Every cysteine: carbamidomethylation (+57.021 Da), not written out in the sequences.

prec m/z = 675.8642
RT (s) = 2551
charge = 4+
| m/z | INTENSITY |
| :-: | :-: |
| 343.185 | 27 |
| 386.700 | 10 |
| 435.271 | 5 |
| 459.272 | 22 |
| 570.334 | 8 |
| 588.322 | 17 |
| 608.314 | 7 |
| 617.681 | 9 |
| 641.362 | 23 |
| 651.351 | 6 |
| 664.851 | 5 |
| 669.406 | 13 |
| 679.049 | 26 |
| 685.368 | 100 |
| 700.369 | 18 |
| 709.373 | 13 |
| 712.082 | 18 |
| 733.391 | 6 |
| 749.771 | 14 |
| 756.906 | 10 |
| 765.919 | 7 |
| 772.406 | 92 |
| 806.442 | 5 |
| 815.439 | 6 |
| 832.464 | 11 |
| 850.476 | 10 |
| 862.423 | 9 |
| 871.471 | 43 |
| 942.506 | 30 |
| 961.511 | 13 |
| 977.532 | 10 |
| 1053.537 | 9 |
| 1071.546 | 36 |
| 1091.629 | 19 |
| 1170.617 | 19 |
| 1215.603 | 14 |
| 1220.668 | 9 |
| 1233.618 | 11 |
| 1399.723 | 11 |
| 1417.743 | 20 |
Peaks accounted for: 459.272 = y4, 588.322 = y5, 685.368 = y6, 343.185 = y6++, 772.406 = y7, 386.700 = y7++, 871.471 = y8, 942.506 = y9, 1071.546 = y10, 1170.617 = y11, 669.406 = b6, 832.464 = b7, 961.511 = b8, 1233.618 = b11, 1417.743 = b13, 709.373 = b13++, 765.919 = b14++, 815.439 = b15++, 1053.537 = y10-H2O, 1215.603 = b11-H2O, 608.314 = b11-H2O++, 664.851 = b12-H2O++, 1399.723 = b13-H2O, 700.369 = b13-H2O++, 756.906 = b14-H2O++, 806.442 = b15-H2O++
Assignment: VNKVDLYENGTIAIVEAVSPELGNR 0.99
Elemental formula: C118H194N32O40
Calculated mass: 2699.4130 Da
Mass error: +5.4 ppm
Explained intensity: 77%
Residues the ladder does not order: V1-L6, N9-T11, I12-A13, L22-R25

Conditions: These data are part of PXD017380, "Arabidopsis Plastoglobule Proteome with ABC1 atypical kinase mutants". Sample: Arabidopsis thaliana. Thylakoids pelleted from leaf homogenate; plastoglobules released by sonication and floated on sucrose, lyophilized; SDS-PAGE, lanes cut into 7 or 9 slices, in-gel trypsin digestion; label-free nano-LC-MS/MS on Q Exactive. Sample conditions: strain: Col-0; time: 2.5 weeks growth; medium: soil, 16 hour photoperiod. Protein digestion was performed with trypsin. Run on Q Exactive.